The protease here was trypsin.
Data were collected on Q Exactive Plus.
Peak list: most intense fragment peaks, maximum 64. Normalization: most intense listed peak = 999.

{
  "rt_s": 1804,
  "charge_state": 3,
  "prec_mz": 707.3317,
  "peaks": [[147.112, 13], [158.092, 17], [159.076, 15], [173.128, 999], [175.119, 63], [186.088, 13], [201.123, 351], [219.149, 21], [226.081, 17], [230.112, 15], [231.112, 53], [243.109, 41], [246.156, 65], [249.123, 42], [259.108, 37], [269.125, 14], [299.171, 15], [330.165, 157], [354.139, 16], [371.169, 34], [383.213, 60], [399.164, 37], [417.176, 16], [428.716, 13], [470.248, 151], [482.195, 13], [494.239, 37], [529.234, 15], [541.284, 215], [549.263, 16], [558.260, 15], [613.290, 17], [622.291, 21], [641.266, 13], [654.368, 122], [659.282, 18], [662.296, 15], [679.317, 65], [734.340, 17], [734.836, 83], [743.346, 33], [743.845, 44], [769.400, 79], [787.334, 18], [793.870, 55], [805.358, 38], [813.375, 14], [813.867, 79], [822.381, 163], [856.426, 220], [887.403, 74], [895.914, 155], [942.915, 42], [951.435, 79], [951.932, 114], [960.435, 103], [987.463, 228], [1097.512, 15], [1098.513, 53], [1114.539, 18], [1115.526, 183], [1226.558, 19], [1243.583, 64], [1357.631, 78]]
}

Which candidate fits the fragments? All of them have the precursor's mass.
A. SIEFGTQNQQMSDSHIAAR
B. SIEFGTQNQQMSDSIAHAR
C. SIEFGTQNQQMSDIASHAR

C fits best. How many b and y ions match? 21 for A, 22 for B and 24 for C.

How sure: confident, 99%
Annotation: 173.128 = a2; 201.123 = b2; 987.463 = y9; 856.426 = y8; 541.284 = y5; 1115.526 = y10; 822.381 = y15++; 330.165 = b3; 895.914 = y16++; 470.248 = y4; 654.368 = y6; 951.932 = y17-H2O++ iso1; 960.435 = y17++; 734.836 = y13-NH3++; 951.435 = y17-H2O++; 769.400 = y7; 813.867 = y15-NH3++; 1357.631 = y12; 887.403 = y16-NH3++; 679.317 = y12++; 246.156 = y2; 1243.583 = y11; 175.119 = y1; 383.213 = y3; 793.870 = y14++; 743.845 = y13++ iso1; 243.109 = internal QN; 494.239 = y9++; 371.169 = internal QNQ; 743.346 = y13++; 622.291 = y11++; 1226.558 = y11-NH3; 734.340 = y13-H2O++; 613.290 = y11-H2O++; 158.092 = y1-NH3; 549.263 = y10-H2O++; 230.112 = internal TQ; 159.076 = internal GT; 558.260 = y10++; 1097.512 = y10-H2O; 813.375 = y15-H2O++; 428.716 = y8++